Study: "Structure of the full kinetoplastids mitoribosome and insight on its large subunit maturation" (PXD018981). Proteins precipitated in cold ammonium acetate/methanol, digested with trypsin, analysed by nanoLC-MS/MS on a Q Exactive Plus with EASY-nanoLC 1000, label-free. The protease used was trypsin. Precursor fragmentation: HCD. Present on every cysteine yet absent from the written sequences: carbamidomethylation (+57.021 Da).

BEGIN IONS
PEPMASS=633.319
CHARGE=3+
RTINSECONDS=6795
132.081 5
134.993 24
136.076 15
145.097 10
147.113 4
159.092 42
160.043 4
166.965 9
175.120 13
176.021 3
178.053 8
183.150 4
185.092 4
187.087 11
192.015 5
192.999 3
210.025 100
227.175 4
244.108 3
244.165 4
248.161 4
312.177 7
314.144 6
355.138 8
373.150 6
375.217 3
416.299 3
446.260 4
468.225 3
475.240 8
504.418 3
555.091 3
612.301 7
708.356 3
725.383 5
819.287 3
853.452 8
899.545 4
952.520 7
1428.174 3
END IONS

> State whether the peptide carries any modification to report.
No modification to report.

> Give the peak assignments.
y1 +R: 175.120
y2 +H: 312.177
y3 +Y: 475.240
y4 +H: 612.301
y5 +L: 725.383
y6 +Q: 853.452
y7 +V: 952.520
b3 +EGW: 373.150
y5-NH3: 708.356
b3-H2O: 355.138
b4-H2O: 468.225
GQQ internal: 314.144
Y immonium: 136.076
W immonium: 159.092

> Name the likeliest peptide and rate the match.
EGWLFGQQVQLHYHR - 0.99

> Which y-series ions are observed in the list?
y1, y2, y3, y4, y5, y6 and y7.